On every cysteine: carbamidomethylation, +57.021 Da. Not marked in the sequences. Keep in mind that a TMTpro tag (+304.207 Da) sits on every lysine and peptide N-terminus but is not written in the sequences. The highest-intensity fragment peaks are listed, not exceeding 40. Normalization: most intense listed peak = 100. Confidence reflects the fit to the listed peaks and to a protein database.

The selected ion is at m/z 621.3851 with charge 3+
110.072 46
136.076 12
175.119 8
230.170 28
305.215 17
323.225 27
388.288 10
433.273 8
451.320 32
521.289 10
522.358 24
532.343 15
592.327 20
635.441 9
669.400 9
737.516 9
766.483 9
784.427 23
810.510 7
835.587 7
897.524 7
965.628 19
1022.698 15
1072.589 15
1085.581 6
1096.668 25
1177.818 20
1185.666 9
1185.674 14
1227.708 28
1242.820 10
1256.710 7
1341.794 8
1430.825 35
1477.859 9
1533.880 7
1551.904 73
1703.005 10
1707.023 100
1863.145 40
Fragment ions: y1 +K at 451.320 | y2 +A at 522.358 | y3 +I at 635.441 | y4 +M at 766.483 | y5 +M at 897.524 | b1 +K at 737.516 | b3 +VE at 965.628 | b4 +M at 1096.668 | b5 +M at 1227.708 | whole tag at 305.215
Best match: KVEMMIAK
Confidence in the match: 99%
Runners-up: none in contention
Mods: only the fixed ones
Molecular formula: C65[13C]21H151N13[15N]6O20S2
Backbone bonds with an ion: 6 of 7
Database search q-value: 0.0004
Taxon: Python bivittatus
Order taken from the database: V2-E3

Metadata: The sample analysed here came from Python bivittatus. Recorded for this sample: material: heart ventricle tissue; mixed: pooled feeding timepoints (TMT multiplex). The sample was digested using trypsin. MS used: Q Exactive HF-X. Processing: isotope clusters collapsed and converted to charge 1; other peaks left as measured.